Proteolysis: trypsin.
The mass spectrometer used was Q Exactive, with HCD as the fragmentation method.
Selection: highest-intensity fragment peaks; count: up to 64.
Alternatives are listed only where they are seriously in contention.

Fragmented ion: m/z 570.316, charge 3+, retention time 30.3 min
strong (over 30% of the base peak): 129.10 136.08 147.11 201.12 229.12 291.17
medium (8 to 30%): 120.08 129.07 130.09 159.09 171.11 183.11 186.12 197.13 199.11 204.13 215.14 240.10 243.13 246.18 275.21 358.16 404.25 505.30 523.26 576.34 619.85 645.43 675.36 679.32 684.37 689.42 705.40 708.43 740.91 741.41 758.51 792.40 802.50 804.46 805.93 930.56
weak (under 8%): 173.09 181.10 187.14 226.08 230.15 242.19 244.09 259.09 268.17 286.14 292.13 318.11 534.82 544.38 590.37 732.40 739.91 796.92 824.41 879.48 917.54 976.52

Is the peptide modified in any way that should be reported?
No, none.

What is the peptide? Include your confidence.
  VELENGHQILATISGK	0.99

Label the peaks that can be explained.
129.10 (y1-H2O), 201.12 (a2), 229.12 (b2), 291.17 (y3), 147.11 (y1), 204.13 (y2), 741.41 (y14++ M+1), 740.91 (y14++), 576.34 (y6), 130.09 (y1-NH3), 689.42 (y7), 215.14 (TI internal), 802.50 (y8), 505.30 (y5), 404.25 (y4), 197.13 (TI-H2O internal), 930.56 (y9), 243.13 (EL internal), 619.85 (y12++), 186.12 (y2-H2O), 675.36 (y13-H2O++), 684.37 (y13++), 796.92 (y15-NH3++), 244.09 (EN internal), 173.09 (AT internal), 226.08 (EN-H2O internal), 732.40 (y14-NH3++), 187.14 (TI-CO internal)

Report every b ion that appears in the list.
b2.

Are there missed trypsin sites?
Missed sites: 0.